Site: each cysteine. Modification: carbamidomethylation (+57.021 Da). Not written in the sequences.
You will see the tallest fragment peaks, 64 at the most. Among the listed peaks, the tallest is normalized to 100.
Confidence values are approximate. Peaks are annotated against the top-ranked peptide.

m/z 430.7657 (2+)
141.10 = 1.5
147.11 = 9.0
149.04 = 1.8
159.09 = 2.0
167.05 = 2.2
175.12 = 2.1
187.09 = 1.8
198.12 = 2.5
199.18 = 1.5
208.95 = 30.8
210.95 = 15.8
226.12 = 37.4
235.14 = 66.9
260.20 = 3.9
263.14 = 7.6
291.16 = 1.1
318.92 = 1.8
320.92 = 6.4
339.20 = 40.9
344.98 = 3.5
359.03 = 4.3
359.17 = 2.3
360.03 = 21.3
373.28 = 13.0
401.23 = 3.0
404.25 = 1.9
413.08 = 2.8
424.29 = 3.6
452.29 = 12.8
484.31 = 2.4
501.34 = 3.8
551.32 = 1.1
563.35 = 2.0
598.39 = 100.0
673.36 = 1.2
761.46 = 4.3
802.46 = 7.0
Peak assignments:
m/z 147.11: y1 +K
m/z 260.20: y2 +L
m/z 373.28: y3 +I
m/z 501.34: y4 +Q
m/z 598.39: y5 +P
m/z 761.46: y6 +Y
m/z 263.14: b2 +VY
m/z 484.31: y4-17
m/z 235.14: a2
m/z 198.12: int PQ-28
m/z 226.12: int PQ
m/z 339.20: int PQI
m/z 452.29: int PQIL
Match: VYPQILK - almost certain
Modifications: none | Molecular formula: C42H69N9O10 | Mass error: +0.1 ppm | Backbone bonds with an ion: 6 of 6 | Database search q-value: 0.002 | From protein: Clustered mitochondria protein homolog (clu-1, P34466) | Species: Caenorhabditis elegans

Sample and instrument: Origin (species): Caenorhabditis elegans. The sample: material: whole worm lysate, RNA bait pulldown; time: gravid adult; medium: NGM plates with E. coli HB101. Digest: trypsin. The mass spectrometer used for acquisition was Q Exactive. These are deconvoluted peaks, so an ion of higher charge, the precursor included, can appear at its 1+ m/z.